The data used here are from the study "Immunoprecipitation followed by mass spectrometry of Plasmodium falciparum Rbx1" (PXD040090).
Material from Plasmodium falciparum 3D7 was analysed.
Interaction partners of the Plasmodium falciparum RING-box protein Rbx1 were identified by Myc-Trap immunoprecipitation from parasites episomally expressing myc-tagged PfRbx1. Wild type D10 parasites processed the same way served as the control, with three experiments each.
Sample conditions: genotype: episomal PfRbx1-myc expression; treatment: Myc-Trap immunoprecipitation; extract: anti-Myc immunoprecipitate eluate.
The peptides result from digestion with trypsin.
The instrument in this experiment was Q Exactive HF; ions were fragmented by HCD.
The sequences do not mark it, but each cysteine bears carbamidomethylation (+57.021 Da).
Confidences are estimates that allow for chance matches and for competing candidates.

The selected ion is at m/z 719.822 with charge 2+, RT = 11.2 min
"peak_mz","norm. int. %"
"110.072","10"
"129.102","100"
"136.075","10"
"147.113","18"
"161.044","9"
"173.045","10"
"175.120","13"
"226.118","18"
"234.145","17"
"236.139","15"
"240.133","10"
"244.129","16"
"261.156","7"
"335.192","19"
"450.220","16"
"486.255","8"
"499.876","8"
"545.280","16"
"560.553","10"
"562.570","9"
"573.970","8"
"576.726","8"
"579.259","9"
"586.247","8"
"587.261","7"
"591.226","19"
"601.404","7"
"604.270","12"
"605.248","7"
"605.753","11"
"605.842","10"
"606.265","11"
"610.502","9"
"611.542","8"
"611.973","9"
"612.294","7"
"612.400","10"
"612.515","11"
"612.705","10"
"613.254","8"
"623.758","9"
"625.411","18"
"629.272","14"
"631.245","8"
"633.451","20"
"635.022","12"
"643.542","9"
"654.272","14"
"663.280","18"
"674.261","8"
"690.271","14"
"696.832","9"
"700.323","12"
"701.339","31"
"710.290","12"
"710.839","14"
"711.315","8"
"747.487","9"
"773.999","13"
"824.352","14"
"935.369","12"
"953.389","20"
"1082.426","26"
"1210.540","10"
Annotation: 147.113 y1, 234.145 y2, 335.192 y3, 450.220 y4, 579.259 y5, 824.352 y7, 953.389 y8, 1082.426 y9, 663.280 y11²⁺, 486.255 b4, 129.102 y1-H2O, 935.369 y8-H2O, 654.272 y11-H2O²⁺, 711.315 parent-NH3²⁺
Peptide candidates:
- IDKEENMEDTSK [confident]
Elemental formula: C57H95N15O26S
Monoisotopic mass: 1437.6293 Da
Share of listed intensity explained: 35%
Backbone bonds with an ion: 9 of 11
Organism: Plasmodium falciparum
Measured neutral mass: 1437.629 Da